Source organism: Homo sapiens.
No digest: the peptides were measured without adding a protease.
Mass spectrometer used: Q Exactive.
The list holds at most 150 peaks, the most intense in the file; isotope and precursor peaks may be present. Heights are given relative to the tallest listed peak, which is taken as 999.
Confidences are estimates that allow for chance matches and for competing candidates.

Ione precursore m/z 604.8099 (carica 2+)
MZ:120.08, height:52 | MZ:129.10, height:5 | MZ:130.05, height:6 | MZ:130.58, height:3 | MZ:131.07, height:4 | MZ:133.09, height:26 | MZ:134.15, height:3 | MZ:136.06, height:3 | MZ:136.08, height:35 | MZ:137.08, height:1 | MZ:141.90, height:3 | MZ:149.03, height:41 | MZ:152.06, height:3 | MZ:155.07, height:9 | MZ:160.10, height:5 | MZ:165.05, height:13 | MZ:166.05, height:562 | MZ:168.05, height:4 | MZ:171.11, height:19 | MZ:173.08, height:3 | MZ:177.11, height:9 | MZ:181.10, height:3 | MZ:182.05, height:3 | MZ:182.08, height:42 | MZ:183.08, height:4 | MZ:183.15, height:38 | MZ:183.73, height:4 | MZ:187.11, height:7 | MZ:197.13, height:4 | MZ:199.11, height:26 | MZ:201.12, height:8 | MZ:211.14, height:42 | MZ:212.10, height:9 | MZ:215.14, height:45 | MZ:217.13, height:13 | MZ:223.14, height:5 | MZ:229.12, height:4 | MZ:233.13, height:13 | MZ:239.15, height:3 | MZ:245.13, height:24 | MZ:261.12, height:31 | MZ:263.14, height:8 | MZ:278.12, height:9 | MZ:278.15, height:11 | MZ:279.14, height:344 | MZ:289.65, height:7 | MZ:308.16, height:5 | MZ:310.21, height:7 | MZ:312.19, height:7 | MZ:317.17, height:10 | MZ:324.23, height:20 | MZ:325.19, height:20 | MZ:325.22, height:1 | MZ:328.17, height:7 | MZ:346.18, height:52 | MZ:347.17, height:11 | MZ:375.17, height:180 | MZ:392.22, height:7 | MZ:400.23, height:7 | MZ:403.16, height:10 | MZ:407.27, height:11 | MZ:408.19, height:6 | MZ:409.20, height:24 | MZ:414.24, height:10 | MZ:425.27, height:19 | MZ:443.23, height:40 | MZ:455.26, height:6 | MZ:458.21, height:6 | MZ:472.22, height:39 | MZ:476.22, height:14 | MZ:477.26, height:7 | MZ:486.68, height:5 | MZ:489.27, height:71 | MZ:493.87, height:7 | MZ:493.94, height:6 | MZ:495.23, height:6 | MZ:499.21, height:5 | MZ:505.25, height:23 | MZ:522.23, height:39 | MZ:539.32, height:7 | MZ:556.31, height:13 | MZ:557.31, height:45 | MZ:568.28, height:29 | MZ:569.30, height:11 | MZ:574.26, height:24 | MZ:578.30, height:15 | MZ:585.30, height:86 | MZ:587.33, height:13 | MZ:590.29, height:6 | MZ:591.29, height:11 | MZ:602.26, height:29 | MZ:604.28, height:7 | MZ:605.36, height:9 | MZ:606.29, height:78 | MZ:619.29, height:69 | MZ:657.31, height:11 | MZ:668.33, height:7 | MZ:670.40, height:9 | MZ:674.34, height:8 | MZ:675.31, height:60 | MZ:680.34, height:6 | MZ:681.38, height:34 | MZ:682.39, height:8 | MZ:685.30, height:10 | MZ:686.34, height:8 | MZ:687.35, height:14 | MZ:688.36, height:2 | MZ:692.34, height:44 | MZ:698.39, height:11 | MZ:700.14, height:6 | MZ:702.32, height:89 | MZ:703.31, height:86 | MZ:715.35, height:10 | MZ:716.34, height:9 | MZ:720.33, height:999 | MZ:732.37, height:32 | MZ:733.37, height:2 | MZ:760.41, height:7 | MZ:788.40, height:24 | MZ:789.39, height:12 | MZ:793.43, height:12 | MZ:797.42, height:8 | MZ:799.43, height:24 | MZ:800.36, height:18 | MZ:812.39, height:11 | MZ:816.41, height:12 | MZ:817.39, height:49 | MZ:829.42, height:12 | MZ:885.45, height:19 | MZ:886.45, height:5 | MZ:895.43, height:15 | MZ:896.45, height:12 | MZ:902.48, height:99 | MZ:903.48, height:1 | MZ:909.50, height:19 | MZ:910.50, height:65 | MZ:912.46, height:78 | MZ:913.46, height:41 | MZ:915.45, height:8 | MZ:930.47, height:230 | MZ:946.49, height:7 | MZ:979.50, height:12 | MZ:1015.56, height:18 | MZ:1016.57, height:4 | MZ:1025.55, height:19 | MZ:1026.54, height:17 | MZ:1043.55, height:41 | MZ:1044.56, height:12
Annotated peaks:
imm Y 136.08
imm Y isotope 137.08
y1 166.05
a2 171.11
b2-H2O 181.10
internal-PL-CO 183.15
b2 199.11
internal-PL 211.14
internal-NP 212.10
y2-CH4SO 215.14
internal-PF-CO 217.13
internal-PF 245.13
y2-H2O 261.12
internal-YN 278.12
y2 279.14
internal-PLI 324.23
internal-NPL 325.19
b3-H2O 328.17
b3 346.18
internal-PYN 375.17
y3 392.22
internal-FPY 408.19
y4-CH4SO 425.27
b4 443.23
internal-PYNP 472.22
y4 489.27
internal-FPYN 522.23
y5-CH4SO 539.32
internal-PYNPL 585.30
internal-PFPYN 619.29
a6 692.34
internal-PYNPLI 698.39
b6-H2O 702.32
b6-NH3 703.31
internal-PFPYNP 716.34
b6 720.33
a7 789.39
y7-CH4SO 799.43
b7-NH3 800.36
b7 817.39
a8 902.48
a8 isotope 903.48
b8-H2O 912.46
b8-H2O isotope 913.46
b8 930.47
a9 1015.56
a9 isotope 1016.57
b9-H2O 1025.55
b9-NH3 1026.54
b9 1043.55
Putative peptide: TPFPYNPLIM[Oxidation]
Match probability: 0.99
Share of listed intensity explained: 74% | Backbone bonds with an ion: 7 of 9 | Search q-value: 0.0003 | Neutral mass: 1207.605 Da | Residues whose order the peaks leave open: T1-P2, Y5-N6